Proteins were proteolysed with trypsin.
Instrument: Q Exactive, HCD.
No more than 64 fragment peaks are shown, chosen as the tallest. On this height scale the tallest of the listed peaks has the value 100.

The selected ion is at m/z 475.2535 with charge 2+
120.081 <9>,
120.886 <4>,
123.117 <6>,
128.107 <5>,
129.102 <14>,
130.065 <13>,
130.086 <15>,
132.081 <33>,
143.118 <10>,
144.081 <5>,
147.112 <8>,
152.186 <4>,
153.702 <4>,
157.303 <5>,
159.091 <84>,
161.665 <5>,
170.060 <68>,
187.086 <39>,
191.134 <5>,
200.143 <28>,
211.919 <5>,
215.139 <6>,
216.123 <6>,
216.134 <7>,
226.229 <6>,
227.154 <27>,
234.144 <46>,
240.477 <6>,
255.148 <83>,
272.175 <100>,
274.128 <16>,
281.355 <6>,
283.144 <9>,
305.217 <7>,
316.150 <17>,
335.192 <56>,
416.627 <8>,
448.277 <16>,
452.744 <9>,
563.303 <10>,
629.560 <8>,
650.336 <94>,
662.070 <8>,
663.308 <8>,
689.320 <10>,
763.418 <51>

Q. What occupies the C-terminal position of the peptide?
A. The residue is lysine (K).

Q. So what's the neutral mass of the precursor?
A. Mass (neutral) 948.492 Da, computed as (m/z − 1.00728) × 2.

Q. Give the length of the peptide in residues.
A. 8 residues in total.

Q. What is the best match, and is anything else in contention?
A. WISDITSK
Match confidence: 0.99

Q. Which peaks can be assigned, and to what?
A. 129.102 (y(1)-H2O); 130.086 (y(1)-NH3); 147.112 (y(1)); 159.091 (immonium W); 215.139 (int(IT)); 216.134 (y(2)-H2O); 234.144 (y(2)); 272.175 (a(2)); 316.150 (int(ISD)); 335.192 (y(3)); 448.277 (y(4)); 563.303 (y(5)); 650.336 (y(6)); 763.418 (y(7))

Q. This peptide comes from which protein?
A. Protein translocase subunit SecY (secY, A0A2K8UEW5), residues 305 to 312.

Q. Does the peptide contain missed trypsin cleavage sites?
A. No missed sites.

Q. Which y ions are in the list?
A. y1, y2, y3, y4, y5, y6 and y7.

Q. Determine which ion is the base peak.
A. That peak, m/z 272.175, is a(2): the first 2 residues (WI), charge 1+, minus CO.